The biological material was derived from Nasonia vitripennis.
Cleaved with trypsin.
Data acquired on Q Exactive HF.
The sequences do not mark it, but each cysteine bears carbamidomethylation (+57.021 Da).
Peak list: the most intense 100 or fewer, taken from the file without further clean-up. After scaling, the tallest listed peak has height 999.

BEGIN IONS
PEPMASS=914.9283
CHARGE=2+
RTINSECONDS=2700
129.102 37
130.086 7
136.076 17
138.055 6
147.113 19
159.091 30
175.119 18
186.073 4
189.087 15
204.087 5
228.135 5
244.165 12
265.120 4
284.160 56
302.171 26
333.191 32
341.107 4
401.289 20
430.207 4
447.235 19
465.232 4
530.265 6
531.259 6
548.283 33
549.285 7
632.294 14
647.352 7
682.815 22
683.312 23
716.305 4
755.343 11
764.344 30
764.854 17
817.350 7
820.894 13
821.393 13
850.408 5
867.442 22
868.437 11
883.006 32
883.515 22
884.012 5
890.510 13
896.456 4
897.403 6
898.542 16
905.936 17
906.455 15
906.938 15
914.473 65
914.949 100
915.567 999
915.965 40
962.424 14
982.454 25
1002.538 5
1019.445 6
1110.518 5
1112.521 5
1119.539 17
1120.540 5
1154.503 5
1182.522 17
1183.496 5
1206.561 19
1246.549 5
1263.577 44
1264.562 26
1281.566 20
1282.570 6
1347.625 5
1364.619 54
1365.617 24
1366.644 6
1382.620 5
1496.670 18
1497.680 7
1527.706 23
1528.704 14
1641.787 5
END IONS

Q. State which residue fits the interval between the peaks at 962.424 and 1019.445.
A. Measured gap 57.021 versus residue mass 57.021: a match to glycine (G).

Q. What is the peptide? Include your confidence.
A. STIYTGSHDGYVTNWK
How sure: 99%

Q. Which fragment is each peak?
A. {"147.113": "y(1)+", "333.191": "y(2)+", "447.235": "y(3)+", "548.283": "y(4)+", "647.352": "y(5)+", "867.442": "y(7)+", "982.454": "y(8)+", "1119.539": "y(9)+", "1206.561": "y(10)+", "1263.577": "y(11)+", "632.294": "y(11)++", "1364.619": "y(12)+", "682.815": "y(12)++", "1527.706": "y(13)+", "764.344": "y(13)++", "820.894": "y(14)++", "189.087": "b(2)+", "302.171": "b(3)+", "465.232": "b(4)+", "962.424": "b(9)+", "1019.445": "b(10)+", "1182.522": "b(11)+", "1281.566": "b(12)+", "1382.620": "b(13)+", "1496.670": "b(14)+", "129.102": "y(1)-H2O+", "130.086": "y(1)-NH3+", "430.207": "y(3)-NH3+", "530.265": "y(4)-H2O+", "531.259": "y(4)-NH3+", "850.408": "y(7)-NH3+", "1246.549": "y(11)-NH3+", "755.343": "y(13)-H2O++", "284.160": "b(3)-H2O+", "905.936": "precursor-H2O++", "265.120": "YT internal", "136.076": "Y immonium", "159.091": "W immonium", "549.285": "y(4)+ 13C", "683.312": "y(12)++ 13C", "821.393": "y(14)++ 13C", "1120.540": "y(9)+ 13C", "1282.570": "b(12)+ 13C", "1365.617": "y(12)+ 13C", "1497.680": "b(14)+ 13C", "1528.704": "y(13)+ 13C"}